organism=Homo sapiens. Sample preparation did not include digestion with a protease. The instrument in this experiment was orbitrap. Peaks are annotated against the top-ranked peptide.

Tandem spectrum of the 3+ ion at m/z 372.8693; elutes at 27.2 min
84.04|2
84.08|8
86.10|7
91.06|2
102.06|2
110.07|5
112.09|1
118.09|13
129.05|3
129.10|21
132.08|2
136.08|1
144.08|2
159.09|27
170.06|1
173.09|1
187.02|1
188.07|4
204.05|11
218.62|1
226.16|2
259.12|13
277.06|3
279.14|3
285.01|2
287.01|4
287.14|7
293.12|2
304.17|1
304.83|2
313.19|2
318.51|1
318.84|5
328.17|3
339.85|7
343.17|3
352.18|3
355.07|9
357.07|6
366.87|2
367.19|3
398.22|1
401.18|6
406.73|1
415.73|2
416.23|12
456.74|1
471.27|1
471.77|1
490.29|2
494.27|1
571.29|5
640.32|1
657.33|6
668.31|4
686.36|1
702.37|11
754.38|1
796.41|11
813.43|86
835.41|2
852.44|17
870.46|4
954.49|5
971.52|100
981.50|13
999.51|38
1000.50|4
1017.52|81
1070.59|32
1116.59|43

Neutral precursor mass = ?
The m/z less the proton mass (1.00728), all multiplied by 3, is 1115.586 Da.

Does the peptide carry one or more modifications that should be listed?
No, none to report.

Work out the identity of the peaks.
y1+ (118.09), y2+ (304.17), y7++ (416.23), b3+ (401.18), b4++ (279.14), b6++ (343.17), b7+ (813.43), b8+ (999.51), b6-NH3+ (668.31), b7-NH3+ (796.41), b7-H2O++ (398.22), b8-H2O+ (981.50), a8+ (971.52), p-H2O+++ (366.87), p-NH3+++ (367.19), p+ (1116.59), immonium E-H2O (84.04), immonium K-NH3 (84.08), immonium E (102.06), immonium R-NH3 (112.09), immonium W (159.09)

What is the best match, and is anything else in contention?
REDRGAKWV, 0.99